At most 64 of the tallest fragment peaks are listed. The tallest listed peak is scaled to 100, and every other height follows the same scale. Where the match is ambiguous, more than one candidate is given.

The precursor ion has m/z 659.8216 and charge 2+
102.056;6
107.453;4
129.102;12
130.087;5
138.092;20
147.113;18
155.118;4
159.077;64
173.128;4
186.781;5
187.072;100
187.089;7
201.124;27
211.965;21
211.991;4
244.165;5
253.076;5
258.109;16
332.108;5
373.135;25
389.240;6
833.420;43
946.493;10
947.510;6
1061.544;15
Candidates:
#1 DAADISDELLEK, probability 99%
Modified residues: none
Bonds covered: 6 of 11
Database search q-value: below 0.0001
Protein: Carbamoyl phosphate synthase pyrimidine-specific large chain (pyrAB, P25994)
Location: 411-422
Observed mass: 1317.629 Da
Residues whose order the peaks leave open: D1-A2, S6-L9, L10-E11
Peaks accounted for:
102.056;6 "E immonium"
107.453;4 "?"
129.102;12 "y_1-H2O"
130.087;5 "y_1-NH3"
138.092;20 "?"
147.113;18 "y_1"
155.118;4 "?"
159.077;64 "a_2"
173.128;4 "int IS-CO"
186.781;5 "?"
187.072;100 "b_2"
187.089;7 "?"
201.124;27 "int IS"
211.965;21 "?"
211.991;4 "?"
244.165;5 "?"
253.076;5 "?"
258.109;16 "b_3"
332.108;5 "int SDE"
373.135;25 "b_4"
389.240;6 "y_3"
833.420;43 "y_7"
946.493;10 "?"
947.510;6 "?"
1061.544;15 "y_9"

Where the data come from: Species sampled: Bacillus subtilis subsp. subtilis str. 168. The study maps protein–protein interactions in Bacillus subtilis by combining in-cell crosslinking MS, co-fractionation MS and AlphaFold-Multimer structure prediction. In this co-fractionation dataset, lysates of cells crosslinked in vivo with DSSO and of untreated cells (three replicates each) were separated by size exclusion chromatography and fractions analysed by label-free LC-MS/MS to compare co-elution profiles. Recorded for this sample: strain: 168. For digestion, trypsin was used. Instrument: Q Exactive.